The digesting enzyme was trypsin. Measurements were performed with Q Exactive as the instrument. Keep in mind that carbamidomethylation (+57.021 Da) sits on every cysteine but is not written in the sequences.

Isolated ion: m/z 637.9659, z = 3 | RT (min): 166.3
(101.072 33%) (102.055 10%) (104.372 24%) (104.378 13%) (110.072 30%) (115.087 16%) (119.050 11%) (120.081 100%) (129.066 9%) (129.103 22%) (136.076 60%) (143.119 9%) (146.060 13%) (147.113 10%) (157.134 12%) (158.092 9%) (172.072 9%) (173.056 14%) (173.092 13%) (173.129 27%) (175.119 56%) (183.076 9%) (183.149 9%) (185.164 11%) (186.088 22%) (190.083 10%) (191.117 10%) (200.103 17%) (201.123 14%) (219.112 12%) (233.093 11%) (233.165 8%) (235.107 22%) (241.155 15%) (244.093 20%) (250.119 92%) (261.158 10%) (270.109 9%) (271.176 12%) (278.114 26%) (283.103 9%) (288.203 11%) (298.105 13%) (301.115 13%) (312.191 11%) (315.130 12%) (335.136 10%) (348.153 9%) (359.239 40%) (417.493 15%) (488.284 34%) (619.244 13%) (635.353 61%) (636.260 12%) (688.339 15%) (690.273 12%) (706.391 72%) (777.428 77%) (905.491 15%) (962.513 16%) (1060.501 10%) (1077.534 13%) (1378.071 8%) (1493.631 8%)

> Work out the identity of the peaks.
{"y1 +R": 175.119, "y2 +L": 288.203, "y3 +A": 359.239, "y4 +E": 488.284, "y5 +F": 635.353, "y6 +A": 706.391, "y7 +A": 777.428, "y8 +Q": 905.491, "y9 +G": 962.513, "y10 +D": 1077.534, "b2 +NY": 278.114, "b3 +G": 335.136, "b6 +ETA": 636.260, "y1-NH3": 158.092, "y2-NH3": 271.176, "y10-NH3": 1060.501, "b6-NH3": 619.244, "b7-NH3": 690.273, "a2": 250.119, "int. DG": 173.056, "int. TA": 173.092, "int. GQ": 186.088, "int. AF-CO": 191.117, "int. AQ": 200.103, "int. AF": 219.112, "int. QD": 244.093, "int. QDG": 301.115, "int. AQD": 315.130, "Q immonium": 101.072, "E immonium": 102.055, "F immonium": 120.081, "Y immonium": 136.076}

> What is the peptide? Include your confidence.
NYGETAAQDGQAAFEALR
Match probability: 0.99